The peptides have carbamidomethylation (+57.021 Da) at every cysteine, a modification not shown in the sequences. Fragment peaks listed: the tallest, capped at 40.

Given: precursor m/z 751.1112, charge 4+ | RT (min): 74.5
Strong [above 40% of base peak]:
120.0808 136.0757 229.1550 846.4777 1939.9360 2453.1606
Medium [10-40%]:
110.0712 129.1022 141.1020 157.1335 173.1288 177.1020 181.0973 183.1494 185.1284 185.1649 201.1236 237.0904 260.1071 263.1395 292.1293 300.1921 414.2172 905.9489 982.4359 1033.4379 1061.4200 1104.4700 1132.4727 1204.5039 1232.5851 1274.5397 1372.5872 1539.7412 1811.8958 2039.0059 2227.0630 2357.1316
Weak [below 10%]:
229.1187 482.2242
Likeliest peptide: YQGVTPEGMVESALGHIHLLEEEGYDK - 90%
Mods: none; Elemental formula: C132H201N33O45S; Calculated mass: 3000.4175 Da; Precursor mass error: -0.6 ppm; Backbone bonds with an ion: 10 of 26; Measured neutral mass: 3000.416 Da; Order not fixed by the main ion series: Y1-Q2, G3-T5, P6-E7, G8-M9, S12-L14, G15-I17, H18-L19, L20-E23, G24-K27
Marked peaks:
mz,ion
110.0712,imm(H)
129.1022,y1-H2O
136.0757,imm(Y)
292.1293,b2
482.2242,y4
905.9489,y16++
982.4359,y8
1232.5851,y10
1539.7412,y13
1939.9360,y17
2039.0059,y18
2227.0630,y20
2453.1606,y22

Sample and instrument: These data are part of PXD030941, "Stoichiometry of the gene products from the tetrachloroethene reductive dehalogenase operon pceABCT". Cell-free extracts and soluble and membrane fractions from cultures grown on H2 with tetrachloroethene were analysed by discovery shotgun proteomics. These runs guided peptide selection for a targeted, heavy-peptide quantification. Digest: trypsin. Spectrometer: Orbitrap Exploris 480.